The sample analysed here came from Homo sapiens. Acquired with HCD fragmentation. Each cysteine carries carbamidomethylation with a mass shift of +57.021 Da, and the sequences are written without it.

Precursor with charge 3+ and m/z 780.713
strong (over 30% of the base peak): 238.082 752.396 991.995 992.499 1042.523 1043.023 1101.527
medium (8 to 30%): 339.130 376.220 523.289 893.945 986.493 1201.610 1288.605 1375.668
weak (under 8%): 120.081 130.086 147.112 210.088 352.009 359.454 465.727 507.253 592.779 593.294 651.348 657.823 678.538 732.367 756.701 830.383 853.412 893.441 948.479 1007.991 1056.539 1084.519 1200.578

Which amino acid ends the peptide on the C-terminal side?
The residue is lysine (K).

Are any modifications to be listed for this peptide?
None to report.

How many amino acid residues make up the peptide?
The peptide has 22 residues.

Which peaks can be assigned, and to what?
992.50: y19(2+) iso1 | 1043.02: y20(2+) iso1 | 1101.53: y9 | 1042.52: y20(2+) | 992.00: y19(2+) | 752.40: y6 | 523.29: y4 | 376.22: y3 | 893.95: y17(2+) | 986.49: y8 | 1200.58: y10 | 651.35: y5 | 948.48: b10-H2O | 147.11: y1 | 130.09: y1-NH3 | 120.08: F immonium

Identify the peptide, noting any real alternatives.
QQTPVGNAAVSSVDSFTQFTQK, 0.90

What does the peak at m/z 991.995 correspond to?
Ion: y19(2+). m/z: 991.995. Corresponds to the last 19 residues (PVGNAAVSSVDSFTQFTQK), charge 2+.